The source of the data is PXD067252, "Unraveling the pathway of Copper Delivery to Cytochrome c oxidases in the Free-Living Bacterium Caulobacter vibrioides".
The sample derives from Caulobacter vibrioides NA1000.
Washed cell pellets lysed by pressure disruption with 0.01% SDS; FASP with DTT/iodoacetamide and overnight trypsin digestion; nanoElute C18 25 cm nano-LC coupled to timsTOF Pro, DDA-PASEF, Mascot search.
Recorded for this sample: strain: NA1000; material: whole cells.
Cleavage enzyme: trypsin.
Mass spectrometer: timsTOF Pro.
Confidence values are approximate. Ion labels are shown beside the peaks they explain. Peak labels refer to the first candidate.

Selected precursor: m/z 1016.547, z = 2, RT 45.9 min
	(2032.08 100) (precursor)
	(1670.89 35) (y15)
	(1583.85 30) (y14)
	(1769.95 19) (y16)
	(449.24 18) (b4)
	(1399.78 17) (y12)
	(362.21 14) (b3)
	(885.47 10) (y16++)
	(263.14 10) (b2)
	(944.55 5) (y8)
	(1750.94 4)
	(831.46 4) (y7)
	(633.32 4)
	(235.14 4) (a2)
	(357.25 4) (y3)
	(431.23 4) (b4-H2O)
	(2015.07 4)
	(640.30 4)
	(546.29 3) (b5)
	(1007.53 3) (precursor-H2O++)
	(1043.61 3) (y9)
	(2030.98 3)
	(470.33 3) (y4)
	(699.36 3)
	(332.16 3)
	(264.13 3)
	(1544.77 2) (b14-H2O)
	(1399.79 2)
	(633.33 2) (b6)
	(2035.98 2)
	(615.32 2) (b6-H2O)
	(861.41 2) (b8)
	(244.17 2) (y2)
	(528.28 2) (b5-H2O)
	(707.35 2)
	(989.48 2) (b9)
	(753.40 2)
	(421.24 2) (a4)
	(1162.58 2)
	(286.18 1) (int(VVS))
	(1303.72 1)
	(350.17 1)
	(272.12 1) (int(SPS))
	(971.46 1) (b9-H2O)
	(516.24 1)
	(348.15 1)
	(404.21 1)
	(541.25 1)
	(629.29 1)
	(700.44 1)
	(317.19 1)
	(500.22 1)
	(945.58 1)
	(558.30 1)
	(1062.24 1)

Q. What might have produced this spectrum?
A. YVVSPSPMQVLMTEILPK - confident, 99%

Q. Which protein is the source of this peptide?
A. 11-cis retinol dehydrogenase (CCNA_02954, A0A0H3CB30), residues 252 to 269.

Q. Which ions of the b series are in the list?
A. b2, b3, b4, b5, b6, b8 and b9.

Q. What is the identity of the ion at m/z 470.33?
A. The ion at m/z 470.33 is y4, corresponding to the last 4 residues (ILPK), charge 1+.